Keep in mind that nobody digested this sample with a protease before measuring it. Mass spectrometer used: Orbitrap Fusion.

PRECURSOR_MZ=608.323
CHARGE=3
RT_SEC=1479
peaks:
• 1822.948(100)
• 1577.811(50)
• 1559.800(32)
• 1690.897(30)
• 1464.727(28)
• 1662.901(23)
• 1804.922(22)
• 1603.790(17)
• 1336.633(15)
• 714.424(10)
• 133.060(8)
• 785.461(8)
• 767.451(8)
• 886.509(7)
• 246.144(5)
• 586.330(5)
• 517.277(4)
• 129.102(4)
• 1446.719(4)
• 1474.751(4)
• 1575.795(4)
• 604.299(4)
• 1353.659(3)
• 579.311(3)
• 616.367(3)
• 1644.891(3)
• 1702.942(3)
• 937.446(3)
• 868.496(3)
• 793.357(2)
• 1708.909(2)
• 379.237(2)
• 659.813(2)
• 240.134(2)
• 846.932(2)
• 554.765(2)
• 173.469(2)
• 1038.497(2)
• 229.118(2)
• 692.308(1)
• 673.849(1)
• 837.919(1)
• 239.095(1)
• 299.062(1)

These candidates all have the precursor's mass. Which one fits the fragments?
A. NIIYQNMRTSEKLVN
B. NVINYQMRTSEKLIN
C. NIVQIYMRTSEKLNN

NVINYQMRTSEKLIN (B). Matches among the b and y ions: 3 for A, 8 for B and 3 for C.

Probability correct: 0.95
Annotated peaks: prec at 1822.948, b13 at 1577.811, b13-H2O at 1559.800, b14 at 1690.897, b12 at 1464.727, a14 at 1662.901, b11 at 1336.633, y1 at 133.060, y2 at 246.144, b12-H2O at 1446.719, y5 at 616.367, y14 at 1708.909, b11-H2O^2+ at 659.813, y2-NH3 at 229.118